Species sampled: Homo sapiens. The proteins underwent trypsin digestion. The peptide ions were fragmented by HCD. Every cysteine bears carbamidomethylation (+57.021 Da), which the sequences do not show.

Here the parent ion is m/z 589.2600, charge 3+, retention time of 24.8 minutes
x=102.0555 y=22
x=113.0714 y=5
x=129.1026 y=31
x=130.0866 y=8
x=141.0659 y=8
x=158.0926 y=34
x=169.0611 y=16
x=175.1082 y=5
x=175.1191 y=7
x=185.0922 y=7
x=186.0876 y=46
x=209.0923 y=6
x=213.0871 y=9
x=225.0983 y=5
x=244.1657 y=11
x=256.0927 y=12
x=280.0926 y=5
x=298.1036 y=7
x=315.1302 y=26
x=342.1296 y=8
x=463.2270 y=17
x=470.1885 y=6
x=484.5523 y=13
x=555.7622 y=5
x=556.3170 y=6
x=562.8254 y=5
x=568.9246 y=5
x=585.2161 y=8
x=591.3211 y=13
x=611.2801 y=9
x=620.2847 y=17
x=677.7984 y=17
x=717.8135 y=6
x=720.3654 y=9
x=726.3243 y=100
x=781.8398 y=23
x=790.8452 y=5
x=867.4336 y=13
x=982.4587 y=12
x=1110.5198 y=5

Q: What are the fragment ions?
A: 175.12 -> y1 +R, 463.23 -> y4 +SNS, 591.32 -> y5 +K, 720.37 -> y6 +E, 867.43 -> y7 +F, 982.46 -> y8 +D, 1110.52 -> y9 +Q, 555.76 -> y9²⁺, 620.28 -> y10²⁺ +E, 677.80 -> y11²⁺ +D, 726.32 -> y12²⁺ +P, 484.55 -> y12³⁺, 790.85 -> y13²⁺ +E, 186.09 -> b2 +NA, 315.13 -> b3 +E, 611.28 -> y10-H2O²⁺, 717.81 -> y12-NH3²⁺, 781.84 -> y13-H2O²⁺, 169.06 -> b2-NH3, 298.10 -> b3-NH3, 158.09 -> a2, 185.09 -> int(PD-CO), 213.09 -> int(PD), 342.13 -> int(EPD), 470.19 -> int(PDEQ), 585.22 -> int(PDEQD), 102.06 -> immonium E

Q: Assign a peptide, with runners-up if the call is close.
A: NAEPDEQDFEKSNSR
Match probability: 99%